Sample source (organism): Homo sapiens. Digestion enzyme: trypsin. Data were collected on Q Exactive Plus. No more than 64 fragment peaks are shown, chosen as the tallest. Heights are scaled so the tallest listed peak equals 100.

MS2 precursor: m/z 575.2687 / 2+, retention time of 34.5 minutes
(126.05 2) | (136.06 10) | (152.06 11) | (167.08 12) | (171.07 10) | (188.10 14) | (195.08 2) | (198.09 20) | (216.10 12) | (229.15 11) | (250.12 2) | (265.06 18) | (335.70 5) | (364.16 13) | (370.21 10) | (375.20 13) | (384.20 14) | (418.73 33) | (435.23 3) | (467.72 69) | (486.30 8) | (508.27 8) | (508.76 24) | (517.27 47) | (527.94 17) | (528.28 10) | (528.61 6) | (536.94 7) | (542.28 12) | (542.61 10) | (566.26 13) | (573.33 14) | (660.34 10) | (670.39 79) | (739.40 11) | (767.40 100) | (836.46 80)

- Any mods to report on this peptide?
  Yes. Reportable: phosphorylation on S4.

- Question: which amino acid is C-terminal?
  Leucine or isoleucine, L/I.

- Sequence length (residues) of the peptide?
  10 residues.

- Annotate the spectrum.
  188.10 (a2) | 198.09 (b2-H2O) | 216.10 (b2) | 229.15 (y2) | 265.06 (int PS[Phospho]) | 335.70 (y6++) | 370.21 (y7-H3PO4++) | 418.73 (y8-H3PO4++) | 467.72 (y8++) | 486.30 (y4) | 566.26 (precursor-H2O++) | 573.33 (y5) | 670.39 (y6) | 739.40 (y7-H3PO4) | 836.46 (y8-H3PO4)

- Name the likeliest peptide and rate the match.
  QSPS[Phospho]PSTRPI (very high, 99%)

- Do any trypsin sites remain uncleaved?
  None present.

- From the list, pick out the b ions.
  b2.

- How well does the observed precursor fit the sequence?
  m/z calculated: 575.2686. Resulting error: +0.1 ppm.